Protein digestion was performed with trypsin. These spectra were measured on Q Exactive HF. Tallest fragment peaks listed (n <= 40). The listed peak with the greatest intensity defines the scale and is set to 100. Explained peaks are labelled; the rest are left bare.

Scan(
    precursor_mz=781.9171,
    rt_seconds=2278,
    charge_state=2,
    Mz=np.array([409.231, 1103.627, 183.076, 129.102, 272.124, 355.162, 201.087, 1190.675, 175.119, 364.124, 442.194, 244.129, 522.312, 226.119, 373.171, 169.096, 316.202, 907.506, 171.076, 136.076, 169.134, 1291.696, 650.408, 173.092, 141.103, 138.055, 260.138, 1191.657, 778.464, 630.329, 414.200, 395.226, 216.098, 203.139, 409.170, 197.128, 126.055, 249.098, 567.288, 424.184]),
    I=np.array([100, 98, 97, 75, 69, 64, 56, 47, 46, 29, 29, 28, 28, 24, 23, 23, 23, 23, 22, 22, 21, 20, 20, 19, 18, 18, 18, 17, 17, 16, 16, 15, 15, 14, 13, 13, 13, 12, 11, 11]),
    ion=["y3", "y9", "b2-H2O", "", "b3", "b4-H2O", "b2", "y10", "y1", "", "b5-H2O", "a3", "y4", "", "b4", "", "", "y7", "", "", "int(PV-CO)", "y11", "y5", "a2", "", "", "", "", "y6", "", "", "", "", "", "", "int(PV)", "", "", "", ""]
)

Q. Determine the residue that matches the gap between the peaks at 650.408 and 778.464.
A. A gap of 128.056 fits glutamine (Q), residue mass 128.059.

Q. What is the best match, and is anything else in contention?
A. [Acetyl]-SAATSPVEQKLPHR [99%]

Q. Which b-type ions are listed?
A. b2, b3 and b4.

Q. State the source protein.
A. Cytoskeletal signaling protein slm1 (IFM53868_00729, A0ABQ1A2N9, Aspergillus udagawae), residues 2 to 15 (other genes whose proteins hold it: 3).

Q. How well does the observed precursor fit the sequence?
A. From the calculated m/z, 781.9179, an error of -1.0 ppm follows.